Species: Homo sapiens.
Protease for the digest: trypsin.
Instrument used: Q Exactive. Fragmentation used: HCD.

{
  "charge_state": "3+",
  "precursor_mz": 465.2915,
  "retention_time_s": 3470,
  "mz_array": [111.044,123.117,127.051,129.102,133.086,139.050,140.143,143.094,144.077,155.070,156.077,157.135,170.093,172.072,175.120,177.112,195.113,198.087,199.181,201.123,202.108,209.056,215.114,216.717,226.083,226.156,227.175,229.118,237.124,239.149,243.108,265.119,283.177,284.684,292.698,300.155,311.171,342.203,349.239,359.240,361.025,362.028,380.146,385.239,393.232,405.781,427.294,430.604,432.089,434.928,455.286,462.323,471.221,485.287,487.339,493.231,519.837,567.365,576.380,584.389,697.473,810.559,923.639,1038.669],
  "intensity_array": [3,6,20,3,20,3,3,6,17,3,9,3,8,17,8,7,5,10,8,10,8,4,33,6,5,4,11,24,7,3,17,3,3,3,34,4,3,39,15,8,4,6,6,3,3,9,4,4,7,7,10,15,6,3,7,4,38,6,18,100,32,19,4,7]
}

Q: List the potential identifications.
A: {"[+57.0215]-NALDLLLPKLAR": "85%"}

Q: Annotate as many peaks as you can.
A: 144.077: a1 | 172.072: b1 | 175.120: y1 | 199.181: int LL-CO | 201.123: int LD-CO | 215.114: a2 | 226.083: b2-NH3 | 226.156: int PK | 227.175: int LL | 229.118: int LD | 243.108: b2 | 292.698: y5^2 | 300.155: int ALD | 342.203: int LDL | 349.239: y6^2 | 359.240: y3 | 405.781: y7^2 | 455.286: int LDLL | 462.323: y8^2 | 471.221: b4 | 487.339: y4 | 519.837: y9^2 | 567.365: y5-NH3 | 576.380: y10^2 | 584.389: y5 | 697.473: y6 | 810.559: y7 | 923.639: y8 | 1038.669: y9

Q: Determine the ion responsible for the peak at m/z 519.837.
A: For m/z 519.837, the assignment is y9^2: the last 9 residues (DLLLPKLAR), charge 2+.

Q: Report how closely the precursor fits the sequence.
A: Error in ppm: +5.3 (calculated m/z 465.2890).